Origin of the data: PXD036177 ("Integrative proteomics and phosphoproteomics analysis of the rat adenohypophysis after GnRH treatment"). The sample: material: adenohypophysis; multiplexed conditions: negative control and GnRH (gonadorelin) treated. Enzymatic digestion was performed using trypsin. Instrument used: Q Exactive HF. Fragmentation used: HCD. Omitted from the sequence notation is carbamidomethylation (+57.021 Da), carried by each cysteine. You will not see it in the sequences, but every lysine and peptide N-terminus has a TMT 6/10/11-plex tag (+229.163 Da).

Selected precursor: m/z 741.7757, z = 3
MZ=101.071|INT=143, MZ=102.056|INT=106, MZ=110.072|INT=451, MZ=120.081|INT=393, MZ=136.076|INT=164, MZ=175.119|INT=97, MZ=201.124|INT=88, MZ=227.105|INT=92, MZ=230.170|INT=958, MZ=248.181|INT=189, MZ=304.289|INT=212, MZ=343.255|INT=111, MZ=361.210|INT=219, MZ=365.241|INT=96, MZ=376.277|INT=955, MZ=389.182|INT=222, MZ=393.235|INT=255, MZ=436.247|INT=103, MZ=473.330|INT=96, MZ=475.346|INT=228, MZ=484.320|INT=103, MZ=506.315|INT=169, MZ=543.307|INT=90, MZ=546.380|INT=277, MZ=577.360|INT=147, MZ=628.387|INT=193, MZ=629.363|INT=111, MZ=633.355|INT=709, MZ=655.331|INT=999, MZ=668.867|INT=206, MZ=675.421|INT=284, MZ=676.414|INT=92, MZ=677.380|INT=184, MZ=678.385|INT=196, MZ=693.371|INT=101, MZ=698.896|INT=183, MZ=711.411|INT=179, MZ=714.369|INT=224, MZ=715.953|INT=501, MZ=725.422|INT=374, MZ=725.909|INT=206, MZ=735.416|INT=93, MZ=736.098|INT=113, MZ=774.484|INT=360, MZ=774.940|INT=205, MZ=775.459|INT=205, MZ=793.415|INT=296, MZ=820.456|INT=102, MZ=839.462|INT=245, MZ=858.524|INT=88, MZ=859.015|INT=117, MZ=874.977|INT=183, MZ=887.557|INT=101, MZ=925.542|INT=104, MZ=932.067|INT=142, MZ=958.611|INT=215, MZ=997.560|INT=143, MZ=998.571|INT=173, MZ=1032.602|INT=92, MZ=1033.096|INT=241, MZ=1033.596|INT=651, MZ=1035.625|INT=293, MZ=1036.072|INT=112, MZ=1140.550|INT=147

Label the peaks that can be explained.
y1 +K (376.28) | y2 +V (475.35) | y3 +A (546.38) | y4 +Q(deam) (675.42) | y5 +V (774.48) | y7 +AI (958.61) | y9²⁺ +KD (715.95) | y12²⁺ +GID (858.52) | y13²⁺ +F (932.07) | b1 +M (361.21) | b4 +FGI (678.39) | b5 +D (793.42) | b7²⁺ +KD (633.36) | b8²⁺ +A (668.87) | b9²⁺ +I (725.42) | b10²⁺ +V (774.94) | b11²⁺ +Q(deam) (839.46) | b12²⁺ +A (874.98) | precursor-NH3³⁺ (736.10) | Imm-F (120.08) | cleaved tag (230.17)

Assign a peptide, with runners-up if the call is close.
MFGIDKDAIVQ(deam)AVK 0.99

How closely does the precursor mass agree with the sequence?
We calculate m/z 741.7724, so the error is +4.5 ppm.